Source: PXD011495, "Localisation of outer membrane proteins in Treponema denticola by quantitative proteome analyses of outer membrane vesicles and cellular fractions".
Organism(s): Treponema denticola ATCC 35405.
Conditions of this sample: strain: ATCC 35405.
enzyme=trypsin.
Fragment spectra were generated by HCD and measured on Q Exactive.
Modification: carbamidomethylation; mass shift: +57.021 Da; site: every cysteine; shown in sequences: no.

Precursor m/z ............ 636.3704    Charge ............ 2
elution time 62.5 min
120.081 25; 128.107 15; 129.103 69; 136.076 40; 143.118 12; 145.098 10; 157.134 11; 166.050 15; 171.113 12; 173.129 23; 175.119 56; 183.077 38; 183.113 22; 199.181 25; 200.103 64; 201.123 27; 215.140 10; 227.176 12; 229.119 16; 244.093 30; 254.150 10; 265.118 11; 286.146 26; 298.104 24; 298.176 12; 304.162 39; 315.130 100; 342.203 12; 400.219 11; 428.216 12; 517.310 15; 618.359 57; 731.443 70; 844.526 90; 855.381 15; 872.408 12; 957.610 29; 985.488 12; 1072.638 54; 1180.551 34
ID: AQDILITTIQR, 99%
PTMs: none
Elemental formula: C55H98N16O18
Error: +1.4 ppm
Intensity explained: 64%
Backbone bonds with an ion: 7 of 10
Protein's organism: Treponema denticola
Ion assignments: 175.119 = y1, 517.310 = y4, 618.359 = y5, 731.443 = y6, 844.526 = y7, 957.610 = y8, 1072.638 = y9, 200.103 = b2, 315.130 = b3, 428.216 = b4, 183.077 = b2-NH3, 298.104 = b3-NH3, 400.219 = a4, 199.181 = internal IL-CO, 201.123 = internal DI-CO, 215.140 = internal IT, 227.176 = internal IL, 229.119 = internal DI, 244.093 = internal QD, 342.203 = internal DIL